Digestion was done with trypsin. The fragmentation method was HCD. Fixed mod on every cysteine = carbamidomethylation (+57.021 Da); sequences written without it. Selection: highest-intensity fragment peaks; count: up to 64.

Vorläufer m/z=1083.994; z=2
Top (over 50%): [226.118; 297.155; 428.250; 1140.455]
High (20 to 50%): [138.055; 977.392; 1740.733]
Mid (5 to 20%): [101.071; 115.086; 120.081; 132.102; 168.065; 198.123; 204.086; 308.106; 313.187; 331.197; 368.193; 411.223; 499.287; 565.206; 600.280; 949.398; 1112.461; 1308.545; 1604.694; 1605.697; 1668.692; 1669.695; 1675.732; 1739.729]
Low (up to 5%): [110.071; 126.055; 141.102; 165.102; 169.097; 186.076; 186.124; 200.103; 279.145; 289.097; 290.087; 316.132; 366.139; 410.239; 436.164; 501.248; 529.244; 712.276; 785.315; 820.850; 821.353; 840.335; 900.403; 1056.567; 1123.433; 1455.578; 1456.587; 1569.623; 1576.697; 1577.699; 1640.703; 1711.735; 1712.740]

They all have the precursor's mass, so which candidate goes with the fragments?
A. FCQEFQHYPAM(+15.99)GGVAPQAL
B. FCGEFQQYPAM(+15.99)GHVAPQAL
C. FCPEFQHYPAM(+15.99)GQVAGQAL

A, namely FCQEFQHYPAM(+15.99)GGVAPQAL. Matched b and y ions: 17 for A, 9 for B and 3 for C.

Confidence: very strong, 99%
Matched peaks:
101.07: imm(Q)
110.07: imm(H)
120.08: imm(F)
132.10: y(1)
141.10: PA-CO internal
169.10: PA internal
198.12: PQ-CO internal
200.10: QA internal
226.12: PQ internal
289.10: CQ internal
297.16: APQ internal
308.11: b(2)
313.19: y(3)-H2O
316.13: PAM(+15.99) internal
331.20: y(3)
368.19: APQA internal
410.24: y(4)-H2O
411.22: y(4)-NH3
428.25: y(4)
436.16: b(3)
499.29: y(5)
529.24: PAM(+15.99)GGV internal
565.21: b(4)
712.28: b(5)
785.32: b(13)^2+
840.34: b(6)
949.40: a(7)
977.39: b(7)
1112.46: a(8)
1123.43: b(8)-NH3
1140.46: b(8)
1308.55: b(10)
1455.58: b(11)
1456.59: b(11) 13C
1569.62: b(13)
1604.69: b(14)-CH4SO
1605.70: b(14)-CH4SO 13C
1640.70: a(14)
1668.69: b(14)
1669.70: b(14) 13C
1675.73: b(15)-CH4SO
1711.74: a(15)
1712.74: a(15) 13C
1739.73: b(15)
1740.73: b(15) 13C